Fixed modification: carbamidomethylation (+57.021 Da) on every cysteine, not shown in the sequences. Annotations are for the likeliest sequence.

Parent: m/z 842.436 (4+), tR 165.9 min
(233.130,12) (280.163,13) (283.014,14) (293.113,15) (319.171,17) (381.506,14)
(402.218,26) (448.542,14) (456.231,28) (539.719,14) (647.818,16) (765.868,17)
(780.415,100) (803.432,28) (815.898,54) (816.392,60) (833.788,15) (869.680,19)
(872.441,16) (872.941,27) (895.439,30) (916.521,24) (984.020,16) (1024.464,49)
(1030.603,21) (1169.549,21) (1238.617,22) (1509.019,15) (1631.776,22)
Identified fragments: y3 +SGR at 319.171, y4 +H at 456.231, y7 +PQV at 780.415, y8 +D at 895.439, y9 +E at 1024.464, y11 +TL at 1238.617, y15++ at 815.898, y16++ +L at 872.441, b7 at 803.432, b7++ at 402.218, b8 +L at 916.521, internal YE at 293.113, y15++ M+1 at 816.392, y16++ M+1 at 872.941
Proposed sequence: SLKDLVM[Oxidation]LLYETSLLTSGFTLEDPQVHSGR picked at isotope +1, probability 75%; alternatively other, probability 25%

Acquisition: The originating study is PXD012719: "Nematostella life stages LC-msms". The sample was sourced from Nematostella vectensis. Cleaved with trypsin. MS2 spectra: HCD, acquired on Q Exactive.